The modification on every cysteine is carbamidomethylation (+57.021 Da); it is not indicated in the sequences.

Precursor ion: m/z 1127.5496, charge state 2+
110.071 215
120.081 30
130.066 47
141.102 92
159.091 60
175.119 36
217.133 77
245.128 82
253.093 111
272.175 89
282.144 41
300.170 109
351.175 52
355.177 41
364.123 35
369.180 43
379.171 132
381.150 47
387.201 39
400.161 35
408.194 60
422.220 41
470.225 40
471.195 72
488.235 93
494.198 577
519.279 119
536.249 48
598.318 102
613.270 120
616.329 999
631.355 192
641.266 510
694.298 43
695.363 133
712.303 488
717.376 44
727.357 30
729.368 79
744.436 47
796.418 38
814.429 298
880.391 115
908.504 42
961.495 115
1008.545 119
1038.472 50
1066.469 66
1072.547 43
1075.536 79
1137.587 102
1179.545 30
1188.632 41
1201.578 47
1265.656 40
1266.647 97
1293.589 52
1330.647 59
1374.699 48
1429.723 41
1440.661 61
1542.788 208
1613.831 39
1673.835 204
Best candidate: (+42.01)-AQHDFAPAWLNFPTPPSSTK
Est. probability: 0.99
Mods: acetylation on the N-terminus; Elemental formula: C105H148N26O30; Precursor mass error: -0.4 ppm; Neutral mass: 2253.085 Da
Ion assignments:
422.22  y4
519.28  y5
616.33  y6
717.38  y7
814.43  y8
961.50  y9
1075.54  y10
1188.63  y11
1374.70  y12
1542.79  y14
1613.83  y15
379.17  b3
494.20  b4
641.27  b5
712.30  b6
880.39  b8
1066.47  b9
1179.55  b10
1293.59  b11
1440.66  b12
598.32  y6-H2O
796.42  y8-H2O
694.30  b6-H2O
351.18  a3
613.27  a5
1038.47  a9
217.13  FP-CO internal
245.13  FP internal
253.09  HD internal
272.18  WL-CO internal
282.14  PPS internal
300.17  WL internal
355.18  PAW internal
381.15  QHD internal
387.20  FAPA internal
400.16  HDF internal
470.23  PPSST internal
471.20  HDFA internal
729.37  PAWLNF internal
110.07  imm(H)
120.08  imm(F)
159.09  imm(W)

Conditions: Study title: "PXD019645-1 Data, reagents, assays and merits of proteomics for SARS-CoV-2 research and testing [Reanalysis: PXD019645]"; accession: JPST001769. Cleavage enzyme: trypsin. Acquisition instrument: Orbitrap Fusion Lumos.